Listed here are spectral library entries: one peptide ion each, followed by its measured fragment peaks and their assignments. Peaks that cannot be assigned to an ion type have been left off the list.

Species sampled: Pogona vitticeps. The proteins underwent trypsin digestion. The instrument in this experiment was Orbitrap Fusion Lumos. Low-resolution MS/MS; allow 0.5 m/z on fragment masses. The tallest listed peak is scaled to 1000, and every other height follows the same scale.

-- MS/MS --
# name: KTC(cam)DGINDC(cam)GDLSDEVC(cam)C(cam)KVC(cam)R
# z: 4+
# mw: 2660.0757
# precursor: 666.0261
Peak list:
799.56|1000 y13 2+
657.07|966 y10 2+ or y16-H2O 3+
713.58|505 y11 2+
675.36|403 b6 or b12 2+
771.12|350 y12 2+
613.43|344 y9 2+
879.52|322 y14 2+
882.38|272 y6
789.45|236 b7
904.46|232 b8
937.17|228 y15 2+
562.27|212 b5 or y4
1236.46|175 b11
555.97|133 y8 2+
981.51|122 y7
722.49|118 y5
790.54|114 b7 M+1
1312.51|107 y10
452.93|105 b8 2+
1110.56|92 y8
993.93|90 y16 2+
586.72|89 y14 3+
1219.49|87 b11-NH3
1225.57|83 y9
886.45|82 b8-H2O
230.16|79 b2
491.44|78 y7 2+
434.37|78 y3
505.31|78 b4
441.84|73 y6 2+
761.49|63 a7
P(correct): 99%

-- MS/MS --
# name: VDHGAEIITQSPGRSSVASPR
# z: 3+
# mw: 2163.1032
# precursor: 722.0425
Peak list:
907.23|1000 y18 2+
651.06|920 y19 3+
843.12|300 y16 2+
878.71|277 y17 2+
689.25|258 y20 3+
778.62|225 y15 2+
665.17|129 y13 2+
975.74|84 y19 2+
352.23|77 b3
609.35|74 b6
835.50|51 b8
409.27|39 b4
614.91|39 y12 2+
480.33|38 b5
551.01|37 y11 2+
334.22|34 b3-H2O
507.41|30 y10 2+
P(correct): 99%